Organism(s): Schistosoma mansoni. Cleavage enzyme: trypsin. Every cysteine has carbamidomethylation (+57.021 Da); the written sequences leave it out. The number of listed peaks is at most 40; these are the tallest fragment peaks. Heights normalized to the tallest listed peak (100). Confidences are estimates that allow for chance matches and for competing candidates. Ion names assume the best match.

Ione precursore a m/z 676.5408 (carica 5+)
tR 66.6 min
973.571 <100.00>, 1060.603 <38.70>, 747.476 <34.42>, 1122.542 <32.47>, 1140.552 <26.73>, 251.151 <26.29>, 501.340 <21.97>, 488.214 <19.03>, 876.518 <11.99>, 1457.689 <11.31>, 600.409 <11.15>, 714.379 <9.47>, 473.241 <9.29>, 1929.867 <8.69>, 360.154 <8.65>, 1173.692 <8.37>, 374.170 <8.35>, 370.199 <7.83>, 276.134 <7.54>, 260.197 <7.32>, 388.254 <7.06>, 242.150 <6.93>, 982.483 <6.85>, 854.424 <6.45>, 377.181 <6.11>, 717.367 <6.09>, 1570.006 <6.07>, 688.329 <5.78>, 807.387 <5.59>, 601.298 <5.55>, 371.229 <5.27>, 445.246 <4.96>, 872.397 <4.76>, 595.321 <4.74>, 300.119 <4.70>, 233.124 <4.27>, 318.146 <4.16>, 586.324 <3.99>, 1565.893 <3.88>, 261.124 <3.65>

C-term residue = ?
Lysine, i.e. K.

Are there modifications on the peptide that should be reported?
No, none.

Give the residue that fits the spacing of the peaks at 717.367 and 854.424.
Peak-to-peak difference 137.057; matches histidine (H), residue mass 137.059.

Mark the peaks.
mz,ion
260.197,y2
388.254,y3
501.340,y4
600.409,y5
747.476,y6
876.518,y7
973.571,y8
1060.603,y9
1173.692,y10
251.151,b2
717.367,b6
854.424,b7
982.483,b8
1140.552,b10
1457.689,b13
371.229,y3-17
370.199,b3-18
1122.542,b10-18
242.150,internal-QL
261.124,internal-PY
276.134,internal-FQ
300.119,internal-SPD
318.146,internal-PYG
360.154,internal-PDF
374.170,internal-PEF
473.241,internal-PEFV
488.214,internal-PDFQ
586.324,internal-PEFVL
601.298,internal-PDFQL
688.329,internal-PDFQLS
714.379,internal-PEFVLQ

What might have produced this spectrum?
HLHITDHQGTPYGSSSPDFQLSPEFVLQLK (0.99)

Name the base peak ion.
The identity of the m/z 973.571 peak is y8: the last 8 residues (PEFVLQLK), charge 1+.

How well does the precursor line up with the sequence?
Theoretical m/z 676.5409; mass error -0.1 ppm.